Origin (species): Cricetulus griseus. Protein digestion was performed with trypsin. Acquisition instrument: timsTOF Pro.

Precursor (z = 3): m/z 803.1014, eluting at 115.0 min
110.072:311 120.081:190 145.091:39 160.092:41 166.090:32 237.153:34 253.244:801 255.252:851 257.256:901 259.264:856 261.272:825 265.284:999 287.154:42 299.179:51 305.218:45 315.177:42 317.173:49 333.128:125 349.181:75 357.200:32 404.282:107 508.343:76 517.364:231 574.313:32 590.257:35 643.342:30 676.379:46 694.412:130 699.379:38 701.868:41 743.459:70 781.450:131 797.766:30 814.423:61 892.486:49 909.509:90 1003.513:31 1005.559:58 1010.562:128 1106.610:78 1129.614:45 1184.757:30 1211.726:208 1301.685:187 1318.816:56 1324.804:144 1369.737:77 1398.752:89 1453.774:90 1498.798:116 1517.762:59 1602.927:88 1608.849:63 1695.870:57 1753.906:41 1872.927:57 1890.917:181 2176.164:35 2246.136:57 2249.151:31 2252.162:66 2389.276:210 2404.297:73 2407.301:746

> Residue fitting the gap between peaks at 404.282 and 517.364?
The gap is 113.082, which matches leucine or isoleucine (L/I), residue mass 113.084.

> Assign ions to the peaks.
508.34 is y2 +GK[TMTpro], 694.41 is y3 +W, 781.45 is y4 +S, 909.51 is y5 +Q, 1010.56 is y6 +T, 574.31 is y7(2+) +H, 1301.69 is y9 +PG, 701.87 is y10(2+) +T, 1517.76 is y11 +D, 1890.92 is y14 +PEF, 404.28 is b1 +[TMTpro]-V, 517.36 is b2 +I, 743.46 is b4 +PE, 1005.56 is b6 +FD, 1106.61 is b7 +T, 699.38 is b10(2+) +PGH, 1498.80 is b11 +T, 892.49 is y5-17, 1129.61 is y7-18, 1872.93 is y14-18, 1608.85 is b12-18, 1695.87 is b13-18, 110.07 is H immonium, 120.08 is F immonium

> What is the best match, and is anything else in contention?
[TMTpro]-VIPEFDTPGHTQSWGK[TMTpro]
Conf.: almost certain, 99%

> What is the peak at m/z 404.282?
Assignment for m/z 404.282: b1, i.e. the first residue (V), charge 1+.

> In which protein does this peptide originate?
Beta-hexosaminidase (A0A8C2MQK0), residues 266 to 281 (not unique: other genes encoding it, 3).

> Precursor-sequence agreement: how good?
Using the theoretical m/z of 803.1016, one obtains an error of -0.2 ppm.

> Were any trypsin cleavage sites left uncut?
None were missed.